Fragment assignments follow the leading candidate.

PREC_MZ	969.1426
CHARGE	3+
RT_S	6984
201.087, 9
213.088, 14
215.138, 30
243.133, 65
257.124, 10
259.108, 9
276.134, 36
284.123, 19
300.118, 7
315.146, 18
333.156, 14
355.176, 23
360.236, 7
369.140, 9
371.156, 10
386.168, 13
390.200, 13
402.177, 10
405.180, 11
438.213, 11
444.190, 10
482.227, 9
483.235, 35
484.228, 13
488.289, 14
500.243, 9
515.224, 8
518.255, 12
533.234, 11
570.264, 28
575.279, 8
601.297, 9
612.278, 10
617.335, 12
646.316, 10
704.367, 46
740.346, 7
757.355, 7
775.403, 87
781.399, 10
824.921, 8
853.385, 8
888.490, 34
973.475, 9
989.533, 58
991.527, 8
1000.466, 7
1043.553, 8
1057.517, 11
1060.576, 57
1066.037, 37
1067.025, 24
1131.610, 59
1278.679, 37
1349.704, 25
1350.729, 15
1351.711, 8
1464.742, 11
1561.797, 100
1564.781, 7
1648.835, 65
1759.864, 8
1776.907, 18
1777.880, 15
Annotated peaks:
1561.797 y14
775.403 y6
243.133 b2
1648.835 y15
1131.610 y10
989.533 y8
1060.576 y9
704.367 y5
1278.679 y11
1066.037 y19(2+)
276.134 int. FQ
483.235 int. PAWQ
888.490 y7
215.138 a2
570.264 int. PAWQS
1349.704 y12
355.176 int. PAW
284.123 int. PDA
315.146 int. WQ
1776.907 y16
213.088 int. PD
333.156 int. FQG
488.289 y3
390.200 b3
386.168 int. QGAE
617.335 y4
518.255 b4
1057.517 y19-17(2+)
1464.742 y13
646.316 b6
781.399 y14(2+)
257.124 int. QGA
402.177 int. WQS
371.156 int. SPDA
973.475 y17-17(2+)
500.243 b4-18
201.087 int. AE
824.921 y15(2+)
1043.553 y9-17
575.279 b5
1759.864 y16-17
757.355 b7-18
300.118 int. SPD
360.236 y2
ID: LEFQGAEPAWQSPDAFAATIASEQK(+57.02)R [fair, 75%]; another sequence or form [speculative, 25%]
Neutral mass: 2904.406 Da

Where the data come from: Organism of origin: Cupriavidus metallidurans CH34. Experimental condition: medium: Tris-buffered mineral salt medium with sodium gluconate. The digestion used trypsin. Instrument used: Orbitrap Exploris 480. Fragmentation used: HCD.